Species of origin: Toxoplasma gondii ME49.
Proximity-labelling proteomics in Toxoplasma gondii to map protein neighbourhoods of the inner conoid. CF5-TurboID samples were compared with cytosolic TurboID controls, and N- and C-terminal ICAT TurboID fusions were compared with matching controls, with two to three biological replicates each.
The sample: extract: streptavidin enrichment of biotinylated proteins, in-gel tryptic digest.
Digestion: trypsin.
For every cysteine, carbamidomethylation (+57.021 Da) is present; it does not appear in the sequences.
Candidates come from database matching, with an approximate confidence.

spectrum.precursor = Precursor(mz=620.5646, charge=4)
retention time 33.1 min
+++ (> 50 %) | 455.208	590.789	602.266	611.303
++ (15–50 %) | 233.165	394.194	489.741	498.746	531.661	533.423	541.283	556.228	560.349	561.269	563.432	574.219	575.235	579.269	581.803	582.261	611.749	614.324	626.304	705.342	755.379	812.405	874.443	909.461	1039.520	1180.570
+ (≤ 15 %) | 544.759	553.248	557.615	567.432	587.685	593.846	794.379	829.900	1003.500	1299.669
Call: LFSSRPGEPVSAAPSSPGDGSLHAR, 90%
Precursor error: +1.7 ppm
Protein match: Oxidation resistance protein 1 (TGME49_262390, S8F1M2)
Observed mass: 2478.229 Da
Order not shown by the fragments: L1-E8, P9-V10, S11-A12, P14-S15, D19-R25
Ion assignments: 233.165 (a2), 394.194 (y12^3+), 489.741 (y10-H2O^2+), 498.746 (y10^2+), 590.789 (y12^2+), 626.304 (y13^2+), 705.342 (y15^2+), 755.379 (y7), 812.405 (y8), 874.443 (b8), 909.461 (y9), 1180.570 (y12), 1299.669 (b13)